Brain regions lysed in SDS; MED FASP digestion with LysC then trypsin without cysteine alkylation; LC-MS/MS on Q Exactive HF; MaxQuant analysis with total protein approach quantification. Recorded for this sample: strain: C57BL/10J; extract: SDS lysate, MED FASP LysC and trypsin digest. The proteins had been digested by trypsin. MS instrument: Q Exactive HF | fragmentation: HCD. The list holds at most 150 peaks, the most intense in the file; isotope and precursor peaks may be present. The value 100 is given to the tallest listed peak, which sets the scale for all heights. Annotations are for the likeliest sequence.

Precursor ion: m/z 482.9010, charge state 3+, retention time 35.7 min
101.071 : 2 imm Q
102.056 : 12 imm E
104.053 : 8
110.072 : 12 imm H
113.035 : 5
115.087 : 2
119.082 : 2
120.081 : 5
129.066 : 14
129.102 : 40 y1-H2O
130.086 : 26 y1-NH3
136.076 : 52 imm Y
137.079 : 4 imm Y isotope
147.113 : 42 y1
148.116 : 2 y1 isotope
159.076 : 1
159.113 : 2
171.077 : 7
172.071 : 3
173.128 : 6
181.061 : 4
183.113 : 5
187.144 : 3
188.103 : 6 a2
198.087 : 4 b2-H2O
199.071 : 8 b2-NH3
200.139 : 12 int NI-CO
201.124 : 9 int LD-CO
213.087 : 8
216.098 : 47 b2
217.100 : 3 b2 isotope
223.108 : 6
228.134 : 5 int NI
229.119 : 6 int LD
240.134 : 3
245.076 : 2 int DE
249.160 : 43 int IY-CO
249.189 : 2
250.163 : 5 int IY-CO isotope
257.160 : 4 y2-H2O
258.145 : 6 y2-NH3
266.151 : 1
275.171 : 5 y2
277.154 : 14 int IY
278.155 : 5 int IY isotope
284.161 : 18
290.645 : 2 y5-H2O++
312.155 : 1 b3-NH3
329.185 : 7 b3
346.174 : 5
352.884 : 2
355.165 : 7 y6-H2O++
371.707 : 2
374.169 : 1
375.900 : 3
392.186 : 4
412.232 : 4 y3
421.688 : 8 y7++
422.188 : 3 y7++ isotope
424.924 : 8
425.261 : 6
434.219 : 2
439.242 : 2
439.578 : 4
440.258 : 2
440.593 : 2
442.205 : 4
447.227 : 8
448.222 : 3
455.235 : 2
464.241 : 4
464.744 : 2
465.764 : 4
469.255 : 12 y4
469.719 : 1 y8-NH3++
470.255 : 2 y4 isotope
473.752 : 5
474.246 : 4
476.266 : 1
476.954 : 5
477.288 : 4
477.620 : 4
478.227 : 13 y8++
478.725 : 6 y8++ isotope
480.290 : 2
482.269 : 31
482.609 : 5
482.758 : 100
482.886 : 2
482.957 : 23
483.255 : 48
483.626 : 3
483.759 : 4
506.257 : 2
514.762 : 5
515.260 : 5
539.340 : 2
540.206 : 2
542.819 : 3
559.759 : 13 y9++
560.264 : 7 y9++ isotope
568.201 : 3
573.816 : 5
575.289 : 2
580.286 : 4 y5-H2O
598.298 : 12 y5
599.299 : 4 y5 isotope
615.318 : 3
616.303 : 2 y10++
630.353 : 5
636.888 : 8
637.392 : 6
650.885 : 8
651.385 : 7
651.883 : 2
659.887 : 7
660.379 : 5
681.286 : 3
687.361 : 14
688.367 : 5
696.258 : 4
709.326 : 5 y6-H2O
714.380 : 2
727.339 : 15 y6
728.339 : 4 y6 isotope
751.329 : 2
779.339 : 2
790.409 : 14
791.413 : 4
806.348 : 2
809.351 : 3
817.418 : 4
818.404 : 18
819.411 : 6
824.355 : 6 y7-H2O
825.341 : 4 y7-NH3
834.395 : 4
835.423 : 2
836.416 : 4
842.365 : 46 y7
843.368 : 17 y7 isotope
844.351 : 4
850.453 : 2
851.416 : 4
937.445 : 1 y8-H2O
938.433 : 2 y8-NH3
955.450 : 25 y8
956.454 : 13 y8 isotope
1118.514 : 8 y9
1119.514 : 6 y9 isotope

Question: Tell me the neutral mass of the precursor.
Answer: 1445.681 Da = 3 × (m/z − 1.00728).

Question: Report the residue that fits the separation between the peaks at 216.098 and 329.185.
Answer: The spacing comes out at 113.087. That corresponds to leucine or isoleucine (L/I), residue mass 113.084.

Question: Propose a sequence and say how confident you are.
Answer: TNIYLDEEGHQK
Probability correct: 99%

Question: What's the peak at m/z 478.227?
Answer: The m/z 478.227 peak is y8++, meaning the last 8 residues (LDEEGHQK), charge 2+.

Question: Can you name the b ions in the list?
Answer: b2 and b3.